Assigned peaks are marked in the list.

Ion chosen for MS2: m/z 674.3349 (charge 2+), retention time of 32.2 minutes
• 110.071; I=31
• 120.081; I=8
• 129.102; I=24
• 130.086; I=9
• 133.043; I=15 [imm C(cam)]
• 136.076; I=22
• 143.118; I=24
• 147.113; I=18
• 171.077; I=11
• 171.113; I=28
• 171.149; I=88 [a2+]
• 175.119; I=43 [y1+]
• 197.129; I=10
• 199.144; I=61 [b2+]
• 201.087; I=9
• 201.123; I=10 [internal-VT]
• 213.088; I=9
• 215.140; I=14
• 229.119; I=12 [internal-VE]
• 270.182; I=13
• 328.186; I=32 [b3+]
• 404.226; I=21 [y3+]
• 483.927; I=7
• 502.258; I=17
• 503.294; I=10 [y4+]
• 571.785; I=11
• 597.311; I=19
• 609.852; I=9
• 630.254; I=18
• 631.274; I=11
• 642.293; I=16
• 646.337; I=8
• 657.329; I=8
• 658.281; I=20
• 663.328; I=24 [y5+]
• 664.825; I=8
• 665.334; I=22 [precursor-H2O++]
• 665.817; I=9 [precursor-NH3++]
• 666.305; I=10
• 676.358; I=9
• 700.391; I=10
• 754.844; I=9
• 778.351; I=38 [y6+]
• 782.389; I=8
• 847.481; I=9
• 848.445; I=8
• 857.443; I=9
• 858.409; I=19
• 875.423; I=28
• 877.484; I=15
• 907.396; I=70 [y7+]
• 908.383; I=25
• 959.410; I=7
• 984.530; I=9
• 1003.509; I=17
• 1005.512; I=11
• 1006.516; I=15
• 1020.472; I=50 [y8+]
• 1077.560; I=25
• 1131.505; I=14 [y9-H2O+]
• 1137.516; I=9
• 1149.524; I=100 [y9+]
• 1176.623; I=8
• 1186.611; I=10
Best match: VVELEDC(cam)VTQR 0.99
Modified residues: carbamidomethylation on C7
Error: +3.9 ppm
Bond coverage: 8 of 10
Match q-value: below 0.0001
Source protein: Golgin subfamily A member 4 (Golga4, Q91VW5)
Order not fixed by the main ion series: T9-Q10

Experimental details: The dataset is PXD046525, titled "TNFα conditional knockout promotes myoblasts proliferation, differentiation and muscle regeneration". The material is from Mus musculus. Nuclear/cytoplasmic protein kit extraction, sonication, acetone precipitation, trypsin digestion, DTT/IAA; nanoLC (EASY-nLC 1200, 25 cm C18, 90 min gradient) on Orbitrap Exploris 480 with FAIMS (-45/-65 V), DDA top-25 HCD. Experimental condition: material: primary myoblasts; genotype: floxed control (Tnf flox); time: 2 days differentiation; extract: nuclear protein fraction. The digestion used trypsin. Run on Orbitrap Exploris 480, fragmented with HCD.